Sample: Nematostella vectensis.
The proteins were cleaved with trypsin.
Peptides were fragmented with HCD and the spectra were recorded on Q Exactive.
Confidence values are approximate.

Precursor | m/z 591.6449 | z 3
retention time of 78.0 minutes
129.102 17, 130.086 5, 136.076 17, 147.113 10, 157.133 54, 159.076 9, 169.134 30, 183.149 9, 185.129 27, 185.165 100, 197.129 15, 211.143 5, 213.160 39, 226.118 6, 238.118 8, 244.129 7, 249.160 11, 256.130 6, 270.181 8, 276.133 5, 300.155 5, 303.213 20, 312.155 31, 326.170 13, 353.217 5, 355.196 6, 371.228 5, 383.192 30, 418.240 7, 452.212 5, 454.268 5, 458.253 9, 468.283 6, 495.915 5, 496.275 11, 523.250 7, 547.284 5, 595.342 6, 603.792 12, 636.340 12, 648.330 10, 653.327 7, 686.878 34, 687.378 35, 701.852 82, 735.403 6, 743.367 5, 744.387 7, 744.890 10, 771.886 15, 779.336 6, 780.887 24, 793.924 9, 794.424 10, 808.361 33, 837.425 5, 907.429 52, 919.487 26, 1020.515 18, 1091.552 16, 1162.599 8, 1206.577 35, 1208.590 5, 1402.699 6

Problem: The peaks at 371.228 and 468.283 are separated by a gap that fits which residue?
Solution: The gap comes to 97.055. The residue that fits is proline (P), residue mass 97.053.

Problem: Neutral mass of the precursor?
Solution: That works out to 1771.913 Da: (m/z − 1.00728) × 3.

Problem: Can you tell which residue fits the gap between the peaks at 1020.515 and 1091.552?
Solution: Gap: 71.037 | Match: alanine (A) | Residue mass: 71.037

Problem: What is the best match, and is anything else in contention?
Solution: VLGTPVDAIVC[Carbamidomethyl]TEDRK
Match probability: 99%

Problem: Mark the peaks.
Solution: y1 (147.11), y2 (303.21), y3 (418.24), y4 (547.28), y5 (648.33), y6 (808.36), y7 (907.43), y8 (1020.52), y9 (1091.55), y10 (1206.58), y10++ (603.79), y11++ (653.33), y12 (1402.70), y12++ (701.85), y14++ (780.89), y15++ (837.43), b2 (213.16), b3 (270.18), b4 (371.23), b5 (468.28), y1-H2O (129.10), y1-NH3 (130.09), y13-H2O++ (743.37), y14-H2O++ (771.89), b4-H2O (353.22), b8-H2O (735.40), a2 (185.17), internal AI-CO (157.13), internal GT (159.08), internal PV-CO (169.13), internal AI (185.13), internal PV (197.13), internal GTP-H2O (238.12), internal GTP (256.13), internal DAI (300.16), internal PVD (312.16), internal GTPV (355.20), internal PVDA (383.19), internal PVDAI (496.28), internal PVDAIV (595.34)

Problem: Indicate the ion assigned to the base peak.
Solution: m/z 185.165, ion a2, the first 2 residues (VL), charge 1+, minus CO.

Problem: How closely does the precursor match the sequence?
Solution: Calculated m/z: 591.6452; error: -0.5 ppm.

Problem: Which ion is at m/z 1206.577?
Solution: m/z 1206.577 represents y10, namely the last 10 residues (DAIVCTEDRK), charge 1+.

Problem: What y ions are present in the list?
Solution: y1, y2, y3, y4, y5, y6, y7, y8, y9, y10, y11, y12, y14 and y15.